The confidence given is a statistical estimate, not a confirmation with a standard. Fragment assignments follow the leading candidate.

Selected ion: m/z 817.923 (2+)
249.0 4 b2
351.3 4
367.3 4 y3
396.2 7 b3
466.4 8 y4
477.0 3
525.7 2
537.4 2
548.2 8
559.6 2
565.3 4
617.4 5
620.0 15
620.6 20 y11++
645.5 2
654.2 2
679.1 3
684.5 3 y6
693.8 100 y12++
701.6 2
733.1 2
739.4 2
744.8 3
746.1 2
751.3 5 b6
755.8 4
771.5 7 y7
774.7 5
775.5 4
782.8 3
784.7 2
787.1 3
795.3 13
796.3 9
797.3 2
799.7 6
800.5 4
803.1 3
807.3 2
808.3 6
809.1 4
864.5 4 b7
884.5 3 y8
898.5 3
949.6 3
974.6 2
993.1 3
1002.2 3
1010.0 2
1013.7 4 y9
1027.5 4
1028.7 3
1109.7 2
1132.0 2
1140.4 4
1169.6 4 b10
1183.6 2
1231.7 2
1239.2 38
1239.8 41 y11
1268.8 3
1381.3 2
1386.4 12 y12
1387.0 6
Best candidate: TFFPEEISSMVLTK[Label:13C(6)]
Certainty: 99%
Mods: a heavy SILAC label on K14
Monoisotopic mass: 1633.8369 Da
Explained intensity: 50%
Backbone bonds with an ion: 8 of 13
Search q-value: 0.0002
Observed mass: 1633.831 Da
Stretches of unproven order: T1-F2, P4-E5, S9-M10, L12-K14

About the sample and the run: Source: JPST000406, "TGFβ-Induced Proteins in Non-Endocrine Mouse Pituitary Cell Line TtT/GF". The sample comes from Mus musculus. Recorded for this sample: strain: TtT/GF; material: cultured cells; silac mix: vehicle (light) and TGFβ (heavy); fraction: fraction 4. Proteins were cut into peptides with trypsin. The mass spectrometer was LTQ Orbitrap. Fragment tolerance: 0.5 m/z.